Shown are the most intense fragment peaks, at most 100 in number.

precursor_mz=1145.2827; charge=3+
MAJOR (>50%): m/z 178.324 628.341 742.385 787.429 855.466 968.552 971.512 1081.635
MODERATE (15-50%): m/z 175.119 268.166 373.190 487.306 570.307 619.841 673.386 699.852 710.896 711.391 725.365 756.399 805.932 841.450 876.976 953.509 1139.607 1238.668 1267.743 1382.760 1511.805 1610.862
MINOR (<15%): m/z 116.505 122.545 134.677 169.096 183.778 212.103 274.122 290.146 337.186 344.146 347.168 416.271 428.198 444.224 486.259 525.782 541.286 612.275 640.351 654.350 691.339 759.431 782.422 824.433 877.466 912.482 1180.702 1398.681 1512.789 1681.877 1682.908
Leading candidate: (+229.16)-SVAWNPSPAVC(+57.02)LVAAAVEDSVLLLNPALGDR - 0.99
Formula: C150[13C]4H250N39[15N]O46S
Monoisotopic mass: 3432.8278 Da
Cleavages seen: 23 of 30
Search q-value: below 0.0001
From protein: Ribosome biogenesis protein BOP1 (BOP1, Q14137)
Protein positions: 459-489
Peak assignments: 175.12 (y(1) +R), 290.15 (y(2) +D), 347.17 (y(3) +G), 628.34 (y(6) +PAL), 742.39 (y(7) +N), 855.47 (y(8) +L), 968.55 (y(9) +L), 1081.64 (y(10) +L), 1180.70 (y(11) +V), 1267.74 (y(12) +S), 1382.76 (y(13) +D), 756.40 (y(14) 2+ +E), 805.93 (y(15) 2+ +V), 841.45 (y(16) 2+ +A), 876.98 (y(17) 2+ +A), 416.27 (b(2) +(+229.16)-SV), 487.31 (b(3) +A), 673.39 (b(4) +W), 787.43 (b(5) +N), 971.51 (b(7) +PS), 1139.61 (b(9) +PA), 1238.67 (b(10) +V), 1610.86 (b(13) +C(+57.02)LV), 1681.88 (b(14) +A), 725.37 (y(7)-NH3), 953.51 (b(7)-H2O), 759.43 (a(5)), 169.10 (internal PA), 212.10 (internal NP), 268.17 (internal PAV), 274.12 (internal C(+57.02)L), 344.15 (internal VED), 373.19 (internal VC(+57.02)L), 428.20 (internal PAVC(+57.02)), 444.22 (internal AVC(+57.02)L), 612.28 (internal PSPAVC(+57.02)), 640.35 (internal PAVC(+57.02)LV)

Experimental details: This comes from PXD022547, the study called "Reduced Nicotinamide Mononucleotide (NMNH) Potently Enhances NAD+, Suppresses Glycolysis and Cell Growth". Sample origin: Homo sapiens. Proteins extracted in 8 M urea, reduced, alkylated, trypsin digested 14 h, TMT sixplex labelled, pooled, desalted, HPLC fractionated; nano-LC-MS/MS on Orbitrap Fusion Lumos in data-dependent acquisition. Enzymatic digestion was performed using trypsin. Tandem mass spectra were obtained on Orbitrap Fusion Lumos by means of HCD fragmentation.